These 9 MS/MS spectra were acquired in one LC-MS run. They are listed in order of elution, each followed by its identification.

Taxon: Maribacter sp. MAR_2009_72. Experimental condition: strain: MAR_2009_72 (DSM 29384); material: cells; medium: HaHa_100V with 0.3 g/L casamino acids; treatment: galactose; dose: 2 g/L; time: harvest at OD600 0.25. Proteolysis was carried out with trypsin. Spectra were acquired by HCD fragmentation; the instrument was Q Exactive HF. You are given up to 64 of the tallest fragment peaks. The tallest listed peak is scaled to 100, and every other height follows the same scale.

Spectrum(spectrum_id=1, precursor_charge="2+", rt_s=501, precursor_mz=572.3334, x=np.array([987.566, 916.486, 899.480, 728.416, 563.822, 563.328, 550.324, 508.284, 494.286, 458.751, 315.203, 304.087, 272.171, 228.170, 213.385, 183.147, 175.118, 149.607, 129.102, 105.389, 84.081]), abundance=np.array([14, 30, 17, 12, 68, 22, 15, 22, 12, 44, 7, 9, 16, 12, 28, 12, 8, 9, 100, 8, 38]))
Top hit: KVSTGTAARPR (0.99)
Precursor error: +0.2 ppm; Matched intensity: 59%; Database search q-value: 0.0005
Peak annotations: 84.081 immonium K-NH3; 175.118 y1; 228.170 b2; 272.171 y2; 315.203 b3; 458.751 y9²⁺; 508.284 y10²⁺; 563.328 precursor-H2O²⁺; 563.822 precursor-NH3²⁺; 728.416 y7; 899.480 y9-NH3; 916.486 y9

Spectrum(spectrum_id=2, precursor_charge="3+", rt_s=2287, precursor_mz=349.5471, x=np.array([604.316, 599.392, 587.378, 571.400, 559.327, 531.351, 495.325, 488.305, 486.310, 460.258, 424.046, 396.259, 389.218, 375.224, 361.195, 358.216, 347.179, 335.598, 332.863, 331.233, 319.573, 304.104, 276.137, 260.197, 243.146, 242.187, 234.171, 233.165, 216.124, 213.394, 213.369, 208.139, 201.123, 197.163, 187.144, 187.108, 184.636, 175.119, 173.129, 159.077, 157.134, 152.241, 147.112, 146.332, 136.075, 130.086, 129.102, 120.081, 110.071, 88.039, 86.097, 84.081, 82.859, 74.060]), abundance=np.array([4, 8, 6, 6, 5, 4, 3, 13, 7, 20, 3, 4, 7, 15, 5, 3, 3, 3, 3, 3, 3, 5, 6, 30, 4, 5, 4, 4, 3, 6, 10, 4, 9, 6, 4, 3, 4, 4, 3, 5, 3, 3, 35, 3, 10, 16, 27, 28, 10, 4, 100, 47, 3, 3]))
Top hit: M(+15.99)KIAVLDIK (0.99)
Precursor error: -1.0 ppm; Matched intensity: 64%; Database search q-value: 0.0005
Peak annotations: 74.060 y1²⁺; 84.081 immonium K-NH3; 86.097 immonium L/I; 88.039 immonium D; 129.102 y1-H2O; 130.086 y1-NH3; 147.112 y1; 242.187 y2-H2O; 260.197 y2; 276.137 b2; 375.224 y3; 389.218 b3; 396.259 b4-CH4SO; 460.258 b4; 488.305 y4; 495.325 b5-CH4SO; 559.327 b5; 587.378 y5

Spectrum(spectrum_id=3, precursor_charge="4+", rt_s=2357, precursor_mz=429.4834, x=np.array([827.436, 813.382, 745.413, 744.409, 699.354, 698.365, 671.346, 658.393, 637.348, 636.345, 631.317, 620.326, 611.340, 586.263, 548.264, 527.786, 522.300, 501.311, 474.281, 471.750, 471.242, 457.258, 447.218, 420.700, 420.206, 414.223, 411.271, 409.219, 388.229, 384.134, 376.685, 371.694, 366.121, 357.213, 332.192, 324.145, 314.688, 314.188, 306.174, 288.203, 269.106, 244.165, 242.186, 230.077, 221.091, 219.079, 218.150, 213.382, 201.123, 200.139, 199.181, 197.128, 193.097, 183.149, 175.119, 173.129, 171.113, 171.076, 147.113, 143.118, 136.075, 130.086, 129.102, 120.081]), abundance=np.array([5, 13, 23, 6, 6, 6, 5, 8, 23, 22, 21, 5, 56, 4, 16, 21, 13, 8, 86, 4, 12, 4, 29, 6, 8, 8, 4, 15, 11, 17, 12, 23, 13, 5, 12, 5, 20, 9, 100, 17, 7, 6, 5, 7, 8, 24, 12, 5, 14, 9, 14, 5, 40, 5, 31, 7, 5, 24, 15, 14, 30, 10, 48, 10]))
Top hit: IKDIGYHLNLTDNAK (0.99)
Precursor error: -0.3 ppm; Matched intensity: 24%; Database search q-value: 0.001
Peak annotations: 129.102 y1-H2O; 130.086 y1-NH3; 136.075 immonium Y; 147.113 y1; 200.139 y2-H2O; 201.123 y2-NH3; 218.150 y2; 242.186 b2; 332.192 y3; 357.213 b3; 414.223 b7²⁺; 447.218 y4; 527.786 b9²⁺; 548.264 y5; 671.346 y12-NH3²⁺; 827.436 b7

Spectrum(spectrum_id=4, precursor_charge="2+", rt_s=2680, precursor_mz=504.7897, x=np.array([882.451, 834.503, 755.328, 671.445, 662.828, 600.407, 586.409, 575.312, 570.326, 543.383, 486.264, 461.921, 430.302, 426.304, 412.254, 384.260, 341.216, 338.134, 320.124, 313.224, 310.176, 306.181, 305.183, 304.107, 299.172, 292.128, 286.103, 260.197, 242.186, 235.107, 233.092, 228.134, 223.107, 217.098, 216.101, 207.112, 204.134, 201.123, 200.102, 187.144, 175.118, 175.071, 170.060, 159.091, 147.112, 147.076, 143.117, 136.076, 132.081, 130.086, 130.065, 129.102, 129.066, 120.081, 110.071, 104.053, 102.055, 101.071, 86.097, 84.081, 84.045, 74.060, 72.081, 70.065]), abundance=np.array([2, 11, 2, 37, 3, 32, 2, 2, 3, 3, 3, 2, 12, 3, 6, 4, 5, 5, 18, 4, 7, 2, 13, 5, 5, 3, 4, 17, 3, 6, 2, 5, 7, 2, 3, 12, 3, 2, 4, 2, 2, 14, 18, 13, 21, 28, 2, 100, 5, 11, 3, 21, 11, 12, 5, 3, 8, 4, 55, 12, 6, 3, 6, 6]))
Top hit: SSYAGIGILK (0.99)
Precursor error: -0.3 ppm; Matched intensity: 70%; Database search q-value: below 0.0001
Peak annotations: 84.081 immonium K-NH3; 86.097 immonium L/I; 101.071 int AG-CO; 129.066 int AG; 129.102 y1-H2O; 130.086 y1-NH3; 136.076 immonium Y; 147.076 a2; 147.112 y1; 175.071 b2; 207.112 int YA-CO; 228.134 int GIG; 235.107 int YA; 242.186 y2-H2O; 260.197 y2; 292.128 int YAG; 299.172 int AGIG; 320.124 b3-H2O; 338.134 b3; 341.216 int GIGI; 430.302 y4; 543.383 y5; 600.407 y6; 671.445 y7; 834.503 y8

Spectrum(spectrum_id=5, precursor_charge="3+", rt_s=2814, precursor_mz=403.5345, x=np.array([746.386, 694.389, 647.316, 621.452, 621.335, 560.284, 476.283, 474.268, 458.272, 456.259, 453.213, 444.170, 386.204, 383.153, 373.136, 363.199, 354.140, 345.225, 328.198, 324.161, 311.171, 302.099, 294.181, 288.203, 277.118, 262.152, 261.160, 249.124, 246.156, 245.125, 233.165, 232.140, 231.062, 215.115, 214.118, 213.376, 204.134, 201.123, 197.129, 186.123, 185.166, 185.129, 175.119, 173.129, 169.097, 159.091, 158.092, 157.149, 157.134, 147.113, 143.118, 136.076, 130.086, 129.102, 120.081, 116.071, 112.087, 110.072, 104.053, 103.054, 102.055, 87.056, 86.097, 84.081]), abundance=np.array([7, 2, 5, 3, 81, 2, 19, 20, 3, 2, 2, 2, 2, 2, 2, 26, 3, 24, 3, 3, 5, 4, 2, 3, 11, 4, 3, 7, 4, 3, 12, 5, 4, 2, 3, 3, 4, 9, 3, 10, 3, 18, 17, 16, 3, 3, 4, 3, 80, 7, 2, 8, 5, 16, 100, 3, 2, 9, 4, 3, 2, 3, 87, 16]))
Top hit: NVDDAAFLTSR (0.99)
Precursor error: -1.4 ppm; Matched intensity: 40%; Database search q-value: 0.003
Peak annotations: 86.097 immonium L/I; 87.056 a1; 112.087 immonium R-NH3; 120.081 immonium F; 158.092 y1-NH3; 175.119 y1; 186.123 a2; 214.118 b2; 245.125 y2-NH3; 262.152 y2; 302.099 int DDA; 363.199 y3; 373.136 int DDAA; 444.170 b4; 458.272 y4-H2O; 476.283 y4; 694.389 y6

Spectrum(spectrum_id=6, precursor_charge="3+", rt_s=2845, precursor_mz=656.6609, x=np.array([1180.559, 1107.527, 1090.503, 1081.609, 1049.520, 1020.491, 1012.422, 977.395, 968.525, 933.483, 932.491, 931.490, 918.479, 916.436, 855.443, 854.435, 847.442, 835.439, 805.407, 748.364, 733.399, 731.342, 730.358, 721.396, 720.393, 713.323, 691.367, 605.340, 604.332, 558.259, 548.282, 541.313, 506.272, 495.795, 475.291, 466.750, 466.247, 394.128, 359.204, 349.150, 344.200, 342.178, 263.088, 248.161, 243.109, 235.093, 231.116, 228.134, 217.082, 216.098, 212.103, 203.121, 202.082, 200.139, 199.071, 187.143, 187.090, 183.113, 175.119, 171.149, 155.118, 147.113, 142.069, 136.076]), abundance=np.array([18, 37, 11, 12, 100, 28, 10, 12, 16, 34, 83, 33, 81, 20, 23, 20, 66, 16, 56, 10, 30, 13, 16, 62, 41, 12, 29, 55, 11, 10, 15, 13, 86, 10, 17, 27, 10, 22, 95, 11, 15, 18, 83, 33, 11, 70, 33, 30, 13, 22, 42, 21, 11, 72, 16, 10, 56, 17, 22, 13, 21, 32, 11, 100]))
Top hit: NLNSFATLSSQNSENITK (0.99)
Precursor error: +0.6 ppm; Matched intensity: 22%; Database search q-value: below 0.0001
Peak annotations: 147.113 y1; 200.139 a2; 228.134 b2; 248.161 y2; 342.178 b3; 349.150 int NSF; 475.291 y4; 604.332 y5; 691.367 y6; 730.358 b7-H2O; 731.342 b7-NH3; 748.364 b7; 805.407 y7; 916.436 y8-NH3; 1020.491 y9; 1090.503 y10-NH3; 1107.527 y10

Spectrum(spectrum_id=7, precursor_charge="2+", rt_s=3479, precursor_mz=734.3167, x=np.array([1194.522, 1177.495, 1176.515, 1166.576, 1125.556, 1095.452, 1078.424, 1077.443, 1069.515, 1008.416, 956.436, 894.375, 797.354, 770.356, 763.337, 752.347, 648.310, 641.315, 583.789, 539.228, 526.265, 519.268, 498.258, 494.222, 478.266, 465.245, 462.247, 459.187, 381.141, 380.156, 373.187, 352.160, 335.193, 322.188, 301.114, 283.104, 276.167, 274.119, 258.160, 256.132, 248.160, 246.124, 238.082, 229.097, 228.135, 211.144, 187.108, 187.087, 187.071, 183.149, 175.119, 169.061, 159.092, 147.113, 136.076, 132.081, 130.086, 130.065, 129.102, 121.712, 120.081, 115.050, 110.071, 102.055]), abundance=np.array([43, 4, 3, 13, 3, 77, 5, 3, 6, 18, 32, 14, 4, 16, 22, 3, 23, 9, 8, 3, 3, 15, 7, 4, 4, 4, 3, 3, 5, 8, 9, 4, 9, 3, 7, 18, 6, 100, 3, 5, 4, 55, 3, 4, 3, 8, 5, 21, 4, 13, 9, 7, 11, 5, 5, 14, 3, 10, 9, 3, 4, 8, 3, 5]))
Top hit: SWVSNMDEGWTR (0.99)
Precursor error: -4.1 ppm; Matched intensity: 59%; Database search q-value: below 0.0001
Peak annotations: 102.055 immonium E; 159.092 immonium W; 169.061 int EG-H2O; 175.119 y1; 187.071 int EG; 187.108 int VS; 246.124 a2; 274.119 b2; 276.167 y2; 373.187 b3; 462.247 y3; 519.268 y4; 539.228 y9-H2O²⁺; 648.310 y5; 763.337 y6; 894.375 y7; 1008.416 y8; 1077.443 y9-H2O; 1078.424 y9-NH3; 1095.452 y9; 1176.515 y10-H2O; 1177.495 y10-NH3; 1194.522 y10

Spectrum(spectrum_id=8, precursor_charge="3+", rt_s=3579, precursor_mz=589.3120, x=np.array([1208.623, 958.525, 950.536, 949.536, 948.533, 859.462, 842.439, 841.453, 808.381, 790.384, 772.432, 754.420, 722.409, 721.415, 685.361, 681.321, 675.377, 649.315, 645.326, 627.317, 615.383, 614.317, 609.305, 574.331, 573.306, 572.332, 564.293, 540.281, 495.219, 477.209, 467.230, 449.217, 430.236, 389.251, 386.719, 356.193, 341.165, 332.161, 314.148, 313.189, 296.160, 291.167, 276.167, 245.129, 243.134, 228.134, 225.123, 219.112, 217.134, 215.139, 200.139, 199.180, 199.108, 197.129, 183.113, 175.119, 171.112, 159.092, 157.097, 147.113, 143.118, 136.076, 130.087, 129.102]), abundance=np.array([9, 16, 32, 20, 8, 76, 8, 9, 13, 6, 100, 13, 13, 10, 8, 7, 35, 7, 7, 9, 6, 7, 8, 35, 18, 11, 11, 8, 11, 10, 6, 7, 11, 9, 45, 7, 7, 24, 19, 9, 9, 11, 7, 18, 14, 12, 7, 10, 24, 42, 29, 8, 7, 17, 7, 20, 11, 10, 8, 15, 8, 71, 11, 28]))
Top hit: EIAPFSYVSPTGQITR (0.90)
Precursor error: +5.4 ppm; Matched intensity: 64%; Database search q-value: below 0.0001
Peak annotations: 136.076 immonium Y; 171.112 int PT-CO; 175.119 y1; 199.108 int PT; 215.139 a2; 217.134 int PF-CO; 225.123 b2-H2O; 243.134 b2; 245.129 int PF; 276.167 y2; 296.160 b3-H2O; 314.148 int PFS-H2O; 332.161 int PFS; 386.719 y7²⁺; 389.251 y3; 430.236 y8²⁺; 540.281 b5-H2O; 574.331 y5; 627.317 b6-H2O; 645.326 b6; 675.377 y6; 681.321 int PFSYVS; 754.420 y7-H2O; 772.432 y7; 790.384 b7-H2O; 808.381 b7; 841.453 y8-H2O; 842.439 y8-NH3; 859.462 y8; 958.525 y9; 1208.623 y11

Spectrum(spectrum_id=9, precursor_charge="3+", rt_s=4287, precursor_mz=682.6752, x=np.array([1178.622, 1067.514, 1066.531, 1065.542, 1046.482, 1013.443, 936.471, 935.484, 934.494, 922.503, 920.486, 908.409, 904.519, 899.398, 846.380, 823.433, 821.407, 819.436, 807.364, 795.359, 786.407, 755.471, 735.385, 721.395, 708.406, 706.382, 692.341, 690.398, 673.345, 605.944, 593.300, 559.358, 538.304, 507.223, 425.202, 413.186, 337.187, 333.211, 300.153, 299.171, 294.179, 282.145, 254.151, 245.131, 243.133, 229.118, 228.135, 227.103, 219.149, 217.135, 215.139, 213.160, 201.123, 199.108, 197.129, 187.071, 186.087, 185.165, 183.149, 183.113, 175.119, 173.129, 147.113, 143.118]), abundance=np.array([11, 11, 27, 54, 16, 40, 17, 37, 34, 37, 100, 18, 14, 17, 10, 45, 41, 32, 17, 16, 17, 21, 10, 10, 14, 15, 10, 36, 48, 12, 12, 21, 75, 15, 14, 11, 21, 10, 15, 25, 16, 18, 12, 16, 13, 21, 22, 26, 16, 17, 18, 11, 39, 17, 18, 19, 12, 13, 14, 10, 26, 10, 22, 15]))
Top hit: NGLHDFTNNITEMTAVLR (0.90)
Precursor error: +1.8 ppm; Matched intensity: 25%; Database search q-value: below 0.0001
Peak annotations: 175.119 y1; 337.187 y6-NH3²⁺; 507.223 b9²⁺; 559.358 y5; 673.345 y12-NH3²⁺; 690.398 y6; 819.436 y7; 899.398 b8; 920.486 y8; 1013.443 b9